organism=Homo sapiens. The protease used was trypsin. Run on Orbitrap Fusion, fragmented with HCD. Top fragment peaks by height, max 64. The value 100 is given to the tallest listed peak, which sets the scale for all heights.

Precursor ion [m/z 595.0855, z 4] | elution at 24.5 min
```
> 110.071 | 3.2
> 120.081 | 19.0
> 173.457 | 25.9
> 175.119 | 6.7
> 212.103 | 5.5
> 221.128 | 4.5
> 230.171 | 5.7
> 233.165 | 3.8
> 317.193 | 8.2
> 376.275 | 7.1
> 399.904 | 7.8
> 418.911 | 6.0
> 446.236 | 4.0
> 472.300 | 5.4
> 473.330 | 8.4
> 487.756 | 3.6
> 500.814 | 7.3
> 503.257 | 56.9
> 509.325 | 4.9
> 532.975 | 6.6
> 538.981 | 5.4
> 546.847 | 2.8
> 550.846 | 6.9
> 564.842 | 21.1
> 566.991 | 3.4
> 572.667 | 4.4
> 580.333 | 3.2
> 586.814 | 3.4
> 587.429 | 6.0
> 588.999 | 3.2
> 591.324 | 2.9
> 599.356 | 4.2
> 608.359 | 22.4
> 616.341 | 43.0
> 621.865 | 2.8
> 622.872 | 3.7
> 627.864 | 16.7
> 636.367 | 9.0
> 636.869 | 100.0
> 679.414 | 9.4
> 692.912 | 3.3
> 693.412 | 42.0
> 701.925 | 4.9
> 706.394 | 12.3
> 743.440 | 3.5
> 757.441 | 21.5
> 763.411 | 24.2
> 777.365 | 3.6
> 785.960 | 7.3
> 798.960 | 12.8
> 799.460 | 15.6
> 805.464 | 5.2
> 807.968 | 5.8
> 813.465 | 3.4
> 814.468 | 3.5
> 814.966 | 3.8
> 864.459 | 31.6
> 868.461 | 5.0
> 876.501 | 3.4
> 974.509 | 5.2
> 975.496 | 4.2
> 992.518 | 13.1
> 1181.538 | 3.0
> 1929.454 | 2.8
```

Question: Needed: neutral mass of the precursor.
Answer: Mass (neutral) 2376.313 Da, computed as (m/z − 1.00728) × 4.

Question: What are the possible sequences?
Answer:
  (tmt)-K(tmt)PATSGQSGLQTFIGEAAR, 0.99

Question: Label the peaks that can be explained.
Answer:
  120.08 Imm-F
  175.12 y1
  230.17 intact tag
  317.19 y3
  446.24 y4
  472.30 b5^2
  487.76 y9-H2O^2
  500.81 b6^2
  503.26 y5
  564.84 b7^2
  587.43 b1
  599.36 b8-H2O^2
  608.36 b8^2
  616.34 y6
  627.86 b9-H2O^2
  636.87 b9^2
  693.41 b10^2
  757.44 b11^2
  763.41 y7
  798.96 b12-H2O^2
  799.46 b12-H2O^2 M+1
  807.97 b12^2
  864.46 y8
  974.51 y9-H2O
  975.50 y9-NH3
  992.52 y9

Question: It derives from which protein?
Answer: Actin-like protein 9 (ACTL9, Q8TC94), residues 85 to 103.

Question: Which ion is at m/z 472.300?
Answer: The peak at m/z 472.300 is b5^2: the first 5 residues (KPATS), charge 2+.

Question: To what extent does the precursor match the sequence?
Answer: Error in ppm: -1.6 (calculated m/z 595.0865).